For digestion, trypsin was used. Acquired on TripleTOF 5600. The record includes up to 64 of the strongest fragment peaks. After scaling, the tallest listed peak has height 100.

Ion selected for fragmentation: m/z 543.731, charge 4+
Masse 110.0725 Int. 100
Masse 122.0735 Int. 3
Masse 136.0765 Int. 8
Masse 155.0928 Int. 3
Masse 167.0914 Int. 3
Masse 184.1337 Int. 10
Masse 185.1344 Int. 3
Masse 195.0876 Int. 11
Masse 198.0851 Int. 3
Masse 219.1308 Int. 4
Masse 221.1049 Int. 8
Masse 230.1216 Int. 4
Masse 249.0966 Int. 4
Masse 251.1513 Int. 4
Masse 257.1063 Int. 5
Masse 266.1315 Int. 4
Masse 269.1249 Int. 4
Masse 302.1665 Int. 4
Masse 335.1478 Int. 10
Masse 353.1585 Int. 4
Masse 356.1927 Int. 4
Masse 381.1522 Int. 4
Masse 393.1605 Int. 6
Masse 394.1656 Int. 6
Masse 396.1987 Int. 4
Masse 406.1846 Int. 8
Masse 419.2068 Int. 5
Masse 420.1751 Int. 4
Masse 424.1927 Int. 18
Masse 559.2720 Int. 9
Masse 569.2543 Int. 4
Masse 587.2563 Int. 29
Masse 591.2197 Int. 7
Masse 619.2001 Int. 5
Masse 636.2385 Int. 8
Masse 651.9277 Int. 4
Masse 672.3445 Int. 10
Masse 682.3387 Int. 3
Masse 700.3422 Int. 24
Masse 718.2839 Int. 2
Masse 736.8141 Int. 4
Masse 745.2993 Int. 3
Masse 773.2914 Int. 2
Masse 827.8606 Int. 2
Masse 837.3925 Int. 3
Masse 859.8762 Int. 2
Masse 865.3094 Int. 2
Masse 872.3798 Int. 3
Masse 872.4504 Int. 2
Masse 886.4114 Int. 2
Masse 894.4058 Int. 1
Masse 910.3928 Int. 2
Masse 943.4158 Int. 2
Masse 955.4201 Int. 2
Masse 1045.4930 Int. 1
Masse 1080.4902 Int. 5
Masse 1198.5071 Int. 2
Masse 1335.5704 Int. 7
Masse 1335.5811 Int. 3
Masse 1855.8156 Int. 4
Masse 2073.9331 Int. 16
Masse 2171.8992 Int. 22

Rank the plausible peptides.
  HGGTAYIHQDGS[+79.9663]EHVM[+15.9949]HLS (95%)

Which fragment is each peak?
110.0725 [immonium H], 587.2563 [b_6], 700.3422 [b_7], 2171.8992 [parent], 424.1927 [b_5], 195.0876 [b_2], 672.3445 [a_7], 335.1478 [b_4-H2O], 136.0765 [immonium Y], 406.1846 [b_5-H2O], 1335.5704 [b_13-H3PO4], 419.2068 [b_8++], 1080.4902 [b_10], 219.1308 [y_2], 356.1927 [y_3], 396.1987 [a_5], 1855.8156 [b_17-H3PO4], 569.2543 [b_11++], 736.8141 [b_14-H3PO4++], 251.1513 [internal-IH], 353.1585 [b_4], 651.9277 [b_17+++], 381.1522 [internal-HQD], 837.3925 [b_8], 167.0914 [a_2], 682.3387 [b_7-H2O], 859.8762 [b_16-H3PO4++], 910.3928 [y_15++]

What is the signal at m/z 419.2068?
The peak at m/z 419.2068 belongs to b_8++, i.e. the first 8 residues (HGGTAYIH), charge 2+.

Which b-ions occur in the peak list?
b2, b4, b5, b6, b7, b8, b10, b11 and b17.

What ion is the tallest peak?
Assignment for m/z 110.0725: immonium H, i.e. the immonium ion of histidine.